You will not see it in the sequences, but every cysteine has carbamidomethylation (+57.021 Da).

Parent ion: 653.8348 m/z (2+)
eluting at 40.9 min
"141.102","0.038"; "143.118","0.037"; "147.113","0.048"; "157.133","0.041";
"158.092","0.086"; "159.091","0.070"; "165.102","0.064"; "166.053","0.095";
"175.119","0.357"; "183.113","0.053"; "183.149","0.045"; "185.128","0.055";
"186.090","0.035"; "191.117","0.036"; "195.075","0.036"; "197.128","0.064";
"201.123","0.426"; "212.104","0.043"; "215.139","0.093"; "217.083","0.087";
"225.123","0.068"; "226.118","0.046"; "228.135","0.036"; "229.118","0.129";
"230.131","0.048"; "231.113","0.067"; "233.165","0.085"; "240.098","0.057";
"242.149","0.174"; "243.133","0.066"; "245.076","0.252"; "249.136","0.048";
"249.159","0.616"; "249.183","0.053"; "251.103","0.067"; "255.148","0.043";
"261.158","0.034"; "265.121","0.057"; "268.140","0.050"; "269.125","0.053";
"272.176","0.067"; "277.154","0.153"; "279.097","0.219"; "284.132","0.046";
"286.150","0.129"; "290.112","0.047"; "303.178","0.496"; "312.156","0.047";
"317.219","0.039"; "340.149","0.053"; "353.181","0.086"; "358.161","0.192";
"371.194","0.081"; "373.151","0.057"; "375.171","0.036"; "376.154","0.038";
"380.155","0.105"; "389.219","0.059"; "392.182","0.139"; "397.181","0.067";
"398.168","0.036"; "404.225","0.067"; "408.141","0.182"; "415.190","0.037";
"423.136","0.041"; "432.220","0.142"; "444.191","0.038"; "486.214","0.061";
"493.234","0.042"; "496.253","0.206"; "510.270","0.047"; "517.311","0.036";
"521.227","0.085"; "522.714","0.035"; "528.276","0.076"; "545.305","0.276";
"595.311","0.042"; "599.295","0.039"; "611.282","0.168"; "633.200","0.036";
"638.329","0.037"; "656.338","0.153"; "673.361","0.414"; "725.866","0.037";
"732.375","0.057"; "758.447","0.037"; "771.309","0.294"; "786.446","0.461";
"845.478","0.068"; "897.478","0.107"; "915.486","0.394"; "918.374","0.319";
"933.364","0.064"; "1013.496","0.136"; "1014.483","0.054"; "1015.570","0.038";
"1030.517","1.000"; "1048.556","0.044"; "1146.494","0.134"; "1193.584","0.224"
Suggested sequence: LYDELQLEQR
Estimated confidence: near certain, 99%
Other candidates: none
Molecular formula: C57H91N15O20
Calculated mass: 1305.6565 Da
Matched intensity: 60%
Source protein: Farnesyl pyrophosphate synthase (MMYC01_203639, A0A175W5H8)
Position in protein: 296-305
Neutral mass: 1305.655 Da
Order not shown by the fragments: none
Annotated peaks: 158.092 [y1-NH3+] | 175.119 [y1+] | 215.139 [internal-EL-CO] | 217.083 [internal-DE-CO] | 225.123 [internal-EL-H2O] | 242.149 [internal-LQ] | 243.133 [internal-EL] | 245.076 [internal-DE] | 249.159 [a2+] | 251.103 [internal-YD-CO] | 277.154 [b2+] | 279.097 [internal-YD] | 286.150 [y2-NH3+] | 303.178 [y2+] | 340.149 [internal-DEL-H2O] | 353.181 [internal-ELQ-H2O] | 358.161 [internal-DEL] | 371.194 [internal-ELQ] | 392.182 [b3+] | 408.141 [internal-YDE] | 415.190 [y3-NH3+] | 432.220 [y3+] | 521.227 [b4+] | 528.276 [y4-NH3+] | 545.305 [y4+] | 656.338 [y5-NH3+] | 673.361 [y5+] | 786.446 [y6+] | 897.478 [y7-H2O+] | 915.486 [y7+] | 1013.496 [y8-NH3+] | 1030.517 [y8+] | 1193.584 [y9+]

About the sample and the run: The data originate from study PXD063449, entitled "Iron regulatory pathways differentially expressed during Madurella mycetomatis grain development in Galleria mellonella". Organism of origin: Madurella mycetomatis. Sample details: strain: MM55; material: mycelia; treatment: iron limitation; time: 7 days; medium: iron-deplete yeast nitrogen base with glucose and glutamine, pH 6.5; extract: SDS lysate, FASP tryptic digest. enzyme=trypsin. These are HCD spectra acquired on Q Exactive.